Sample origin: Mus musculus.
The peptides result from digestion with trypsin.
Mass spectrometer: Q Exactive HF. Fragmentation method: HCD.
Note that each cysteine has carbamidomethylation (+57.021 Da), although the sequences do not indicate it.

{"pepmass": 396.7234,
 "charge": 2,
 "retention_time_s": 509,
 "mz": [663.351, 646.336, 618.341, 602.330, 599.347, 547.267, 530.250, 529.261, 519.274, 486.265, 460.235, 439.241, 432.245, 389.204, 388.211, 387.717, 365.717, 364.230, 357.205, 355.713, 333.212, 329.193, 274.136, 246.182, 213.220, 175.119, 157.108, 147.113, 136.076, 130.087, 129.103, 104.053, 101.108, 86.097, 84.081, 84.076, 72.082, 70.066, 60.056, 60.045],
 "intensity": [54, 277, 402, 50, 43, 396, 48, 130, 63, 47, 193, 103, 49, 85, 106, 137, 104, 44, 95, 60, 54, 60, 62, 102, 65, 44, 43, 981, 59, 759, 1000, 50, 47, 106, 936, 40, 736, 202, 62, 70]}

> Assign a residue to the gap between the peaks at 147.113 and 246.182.
The spacing of 99.069 matches valine (V), whose residue mass is 99.068.

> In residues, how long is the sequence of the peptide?
Peptide length = 7 residues.

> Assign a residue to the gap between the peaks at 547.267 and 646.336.
The two peaks differ by 99.069; this matches valine (V), residue mass 99.068.

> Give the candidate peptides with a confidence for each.
- RTAMSVK (confidence 99%)

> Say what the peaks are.
immonium S	60.045
immonium V	72.082
immonium K-NH3	84.081
immonium K	101.108
immonium M	104.053
y1-H2O	129.103
y1-NH3	130.087
y1	147.113
y2	246.182
b5²⁺	274.136
b3	329.193
y3	333.212
p-H2O²⁺	387.717
p-NH3²⁺	388.211
b4	460.235
a5	519.274
b5-H2O	529.261
b5	547.267
a6	618.341
b6	646.336

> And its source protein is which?
Titin (Ttn, A2ASS6), residues 32307 to 32313.